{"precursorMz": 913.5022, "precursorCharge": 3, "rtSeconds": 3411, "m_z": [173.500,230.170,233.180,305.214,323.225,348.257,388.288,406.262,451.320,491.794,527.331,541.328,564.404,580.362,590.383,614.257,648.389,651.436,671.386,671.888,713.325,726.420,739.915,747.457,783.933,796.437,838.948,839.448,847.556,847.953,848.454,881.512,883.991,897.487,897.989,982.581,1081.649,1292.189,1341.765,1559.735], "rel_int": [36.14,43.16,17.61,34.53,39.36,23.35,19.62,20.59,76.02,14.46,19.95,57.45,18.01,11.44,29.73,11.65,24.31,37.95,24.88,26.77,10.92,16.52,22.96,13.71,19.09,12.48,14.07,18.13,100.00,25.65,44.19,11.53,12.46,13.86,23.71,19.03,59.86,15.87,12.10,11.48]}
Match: [+304.2071]-TLEVK[+304.2071]PSSEESFSEEK[+304.2071], probability 0.90
Modified residues: a TMTpro tag on the N-terminus, a TMTpro tag on K5 and a TMTpro tag on K16
Elemental formula: C102[13C]21H199N21[15N]6O41
Calculated monoisotopic mass: 2737.4843 Da
Bond coverage: 7 of 15
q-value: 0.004
Protein: Family with sequence similarity 135, member A (Fam135a, A0A8I5ZQV8)
Location: 682-697
Species: Rattus norvegicus
Measured neutral mass: 2737.485 Da
Order taken from the database: L2-E3, P6-F12, S13-E14
Matched peaks: 451.32 = y1+, 305.21 = cleaved tag, 590.38 = b5++, 648.39 = b3+, 406.26 = b1+, 747.46 = b4+, 796.44 = y4+, 1559.74 = y11+, 580.36 = y2+

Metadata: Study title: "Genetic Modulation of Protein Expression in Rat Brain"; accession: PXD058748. The origin of the sample is Rattus norvegicus. Conditions of this sample: material: whole brain. Proteins were subjected to digestion with trypsin. Mass spectrometer: Orbitrap Fusion. Fragmentation method: HCD.